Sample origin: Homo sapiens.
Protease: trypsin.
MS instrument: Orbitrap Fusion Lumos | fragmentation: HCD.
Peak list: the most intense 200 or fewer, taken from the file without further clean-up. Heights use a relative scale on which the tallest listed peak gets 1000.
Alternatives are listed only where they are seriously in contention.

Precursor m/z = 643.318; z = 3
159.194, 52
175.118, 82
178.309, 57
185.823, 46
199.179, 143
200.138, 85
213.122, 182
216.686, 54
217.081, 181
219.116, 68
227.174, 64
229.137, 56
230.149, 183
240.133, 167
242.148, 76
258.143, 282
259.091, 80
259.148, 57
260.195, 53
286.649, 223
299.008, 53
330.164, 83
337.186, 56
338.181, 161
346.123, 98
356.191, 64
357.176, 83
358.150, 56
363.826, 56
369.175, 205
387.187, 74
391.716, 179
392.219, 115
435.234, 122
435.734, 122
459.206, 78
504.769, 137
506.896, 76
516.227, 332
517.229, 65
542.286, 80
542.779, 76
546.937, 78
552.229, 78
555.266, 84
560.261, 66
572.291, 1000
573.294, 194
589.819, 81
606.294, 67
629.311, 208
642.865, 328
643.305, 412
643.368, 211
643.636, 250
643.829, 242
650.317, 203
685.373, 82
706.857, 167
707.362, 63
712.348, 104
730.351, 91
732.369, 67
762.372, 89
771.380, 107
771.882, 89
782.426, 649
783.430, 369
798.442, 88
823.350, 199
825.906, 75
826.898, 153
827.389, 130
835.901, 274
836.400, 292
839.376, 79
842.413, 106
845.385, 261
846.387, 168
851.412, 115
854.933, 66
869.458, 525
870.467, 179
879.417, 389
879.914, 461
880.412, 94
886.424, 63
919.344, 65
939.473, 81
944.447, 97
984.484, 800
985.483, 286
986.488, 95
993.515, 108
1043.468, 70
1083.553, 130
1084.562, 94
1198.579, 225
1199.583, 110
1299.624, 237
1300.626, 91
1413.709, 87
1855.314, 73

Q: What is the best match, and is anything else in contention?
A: (cam)-ISEELTDVDSPLPHYR
Probability: 85%
Alternatives: none found

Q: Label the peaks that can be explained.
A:
  175.118 y1
  338.181 y2
  572.291 y4
  286.649 y4^2
  685.373 y5
  782.426 y6
  391.716 y6^2
  869.458 y7
  435.234 y7^2
  984.484 y8
  1083.553 y9
  1198.579 y10
  1299.624 y11
  650.317 y11^2
  706.857 y12^2
  771.380 y13^2
  835.901 y14^2
  879.417 y15^2
  258.143 b2
  387.187 b3
  516.227 b4
  629.311 b5
  845.385 b7
  944.447 b8
  555.266 y4-NH3
  762.372 y13-H2O^2
  826.898 y14-H2O^2
  240.133 b2-H2O
  369.175 b3-H2O
  712.348 b6-H2O
  230.149 a2
  217.081 internal-SE
  259.091 internal-EE
  330.164 internal-LTD
  346.123 internal-SEE
  459.206 internal-SEEL
  259.148 b2 M+1
  392.219 y6^2 M+1
  435.734 y7^2 M+1
  517.229 b4 M+1
  573.294 y4 M+1
  707.362 y12^2 M+1
  771.882 y13^2 M+1
  783.430 y6 M+1
  836.400 y14^2 M+1
  846.387 b7 M+1
  870.467 y7 M+1
  879.914 y15^2 M+1
  880.412 y15^2 M+2
  985.483 y8 M+1
  986.488 y8 M+2
  1084.562 y9 M+1
  1199.583 y10 M+1
  1300.626 y11 M+1

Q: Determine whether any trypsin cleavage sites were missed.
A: None present.

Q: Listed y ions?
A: y1, y2, y4, y5, y6, y7, y8, y9, y10, y11, y12, y13, y14 and y15.

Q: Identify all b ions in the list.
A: b2, b3, b4, b5, b7 and b8.